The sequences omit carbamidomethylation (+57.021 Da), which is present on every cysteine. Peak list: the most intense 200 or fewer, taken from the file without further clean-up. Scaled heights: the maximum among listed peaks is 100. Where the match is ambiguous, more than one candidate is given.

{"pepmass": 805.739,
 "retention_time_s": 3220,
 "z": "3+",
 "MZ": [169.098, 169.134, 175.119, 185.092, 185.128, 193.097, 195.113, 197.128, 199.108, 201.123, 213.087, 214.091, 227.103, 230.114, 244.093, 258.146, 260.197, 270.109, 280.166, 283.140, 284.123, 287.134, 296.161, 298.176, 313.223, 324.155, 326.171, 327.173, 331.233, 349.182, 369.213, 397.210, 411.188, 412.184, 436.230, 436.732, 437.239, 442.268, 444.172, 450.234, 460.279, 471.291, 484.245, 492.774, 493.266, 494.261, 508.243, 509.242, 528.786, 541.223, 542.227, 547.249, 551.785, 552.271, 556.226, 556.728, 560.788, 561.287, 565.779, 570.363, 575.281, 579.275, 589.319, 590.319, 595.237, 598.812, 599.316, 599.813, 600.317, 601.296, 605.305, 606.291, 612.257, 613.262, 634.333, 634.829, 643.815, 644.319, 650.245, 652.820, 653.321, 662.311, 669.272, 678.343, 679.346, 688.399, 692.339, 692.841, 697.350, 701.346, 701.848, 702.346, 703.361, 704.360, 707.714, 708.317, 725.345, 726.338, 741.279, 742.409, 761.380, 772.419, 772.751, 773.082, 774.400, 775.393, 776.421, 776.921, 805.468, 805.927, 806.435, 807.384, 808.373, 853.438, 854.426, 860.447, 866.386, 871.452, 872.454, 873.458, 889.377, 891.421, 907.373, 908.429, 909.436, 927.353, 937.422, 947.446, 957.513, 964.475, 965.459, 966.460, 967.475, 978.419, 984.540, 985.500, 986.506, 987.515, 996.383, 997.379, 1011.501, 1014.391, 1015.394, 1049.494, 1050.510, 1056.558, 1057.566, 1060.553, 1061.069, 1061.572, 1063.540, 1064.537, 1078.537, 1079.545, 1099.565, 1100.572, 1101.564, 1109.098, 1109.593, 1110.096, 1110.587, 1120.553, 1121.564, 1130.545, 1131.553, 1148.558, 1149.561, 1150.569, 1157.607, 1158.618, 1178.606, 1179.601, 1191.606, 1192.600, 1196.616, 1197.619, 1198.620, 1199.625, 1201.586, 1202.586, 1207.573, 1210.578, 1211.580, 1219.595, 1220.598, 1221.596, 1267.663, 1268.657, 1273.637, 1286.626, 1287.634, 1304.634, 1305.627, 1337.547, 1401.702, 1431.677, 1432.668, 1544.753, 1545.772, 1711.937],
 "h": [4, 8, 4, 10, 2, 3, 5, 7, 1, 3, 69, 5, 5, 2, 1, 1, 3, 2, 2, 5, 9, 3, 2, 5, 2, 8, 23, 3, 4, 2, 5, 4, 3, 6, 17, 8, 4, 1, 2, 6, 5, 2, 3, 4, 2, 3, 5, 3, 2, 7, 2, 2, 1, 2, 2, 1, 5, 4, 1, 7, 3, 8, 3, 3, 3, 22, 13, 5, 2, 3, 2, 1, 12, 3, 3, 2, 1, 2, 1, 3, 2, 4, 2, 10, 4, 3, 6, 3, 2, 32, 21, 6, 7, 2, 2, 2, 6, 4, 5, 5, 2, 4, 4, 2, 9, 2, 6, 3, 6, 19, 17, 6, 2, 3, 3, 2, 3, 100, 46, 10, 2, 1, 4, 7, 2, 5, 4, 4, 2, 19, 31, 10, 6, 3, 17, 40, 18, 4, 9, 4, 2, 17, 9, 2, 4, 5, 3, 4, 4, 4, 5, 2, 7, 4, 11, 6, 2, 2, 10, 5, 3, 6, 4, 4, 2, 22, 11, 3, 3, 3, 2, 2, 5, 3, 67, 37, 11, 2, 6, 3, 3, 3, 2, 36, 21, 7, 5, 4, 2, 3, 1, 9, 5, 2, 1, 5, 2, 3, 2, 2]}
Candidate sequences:
  KLATGVGDEGGYAPDLPANEEALK | 0.99
Formula: C105H167N27O38 | Matched intensity: 58% | Bond coverage: 18 of 23 | Protein: Enolase (eno, Q1D401) | Residues: 197-220 | Species: Myxococcus xanthus
Identified fragments: 169.098 [internal-AP]; 185.092 [internal-PD-CO]; 185.128 [internal-LA]; 213.087 [internal-PD]; 214.091 [internal-PD iso1]; 230.114 [internal-ATG]; 244.093 [internal-NE]; 258.146 [internal-TGV]; 260.197 [y2+]; 283.140 [internal-PAN]; 284.123 [internal-APD]; 313.223 [b3+]; 326.171 [internal-PDL]; 327.173 [internal-PDL iso1]; 331.233 [y3+]; 397.210 [internal-APDL]; 412.184 [internal-PANE]; 436.230 [b9++]; 436.732 [b9++ iso1]; 442.268 [y4-H2O+]; 444.172 [internal-ANEE]; 460.279 [y4+]; 471.291 [b5+]; 484.245 [b11-H2O++]; 492.774 [y9++]; 494.261 [internal-PDLPA]; 541.223 [internal-PANEE]; 542.227 [internal-PANEE iso1]; 565.779 [b12-H2O++]; 570.363 [b6+]; 589.319 [y5+]; 598.812 [y11++]; 599.316 [y11++ iso1]; 599.813 [y11++ iso2]; 600.317 [y11++ iso3]; 601.296 [b13-H2O++]; 634.333 [y12++]; 634.829 [y12++ iso1]; 703.361 [y6+]; 704.360 [y6+ iso1]; 725.345 [y22+++]; 742.409 [b8+]; 774.400 [y7+]; 853.438 [b9-H2O+]; 854.426 [b9-NH3+]; 871.452 [b9+]; 872.454 [b9+ iso1]; 873.458 [b9+ iso2]; 984.540 [y9+]; 985.500 [b11+]; 986.506 [b11+ iso1]; 987.515 [b11+ iso2]; 1099.565 [y10+]; 1100.572 [y10+ iso1]; 1130.545 [b12-H2O+]; 1131.553 [b12-H2O+ iso1]; 1148.558 [b12+]; 1149.561 [b12+ iso1]; 1150.569 [b12+ iso2]; 1178.606 [y11-H2O+]; 1179.601 [y11-H2O+ iso1]; 1191.606 [a13+]; 1192.600 [a13+ iso1]; 1196.616 [y11+]; 1197.619 [y11+ iso1]; 1198.620 [y11+ iso2]; 1199.625 [y11+ iso3]; 1201.586 [b13-H2O+]; 1202.586 [b13-H2O+ iso1]; 1219.595 [b13+]; 1220.598 [b13+ iso1]; 1221.596 [b13+ iso2]; 1267.663 [y12+]; 1268.657 [y12+ iso1]; 1431.677 [b15+]; 1544.753 [b16+]
Another precursor seems to contribute: GSDSHQEWSPPELGTEVETSSR (3+), giving 175.119 [y1+]; 349.182 [y3+]; 450.234 [y4+]; 579.275 [y5+]; 678.343 [y6+]; 741.279 [b7+]; 807.384 [y7+]; 908.429 [y8+]; 965.459 [y9+]; 1014.391 [b9+]; 1078.537 [y10+]; 1207.573 [y11+]; 1304.634 [y12+]; 1337.547 [b12+]

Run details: The sample derives from Myxococcus xanthus DK 1622. Sample details: strain: DK1622 derivative. The digesting enzyme was trypsin. Run on Q Exactive.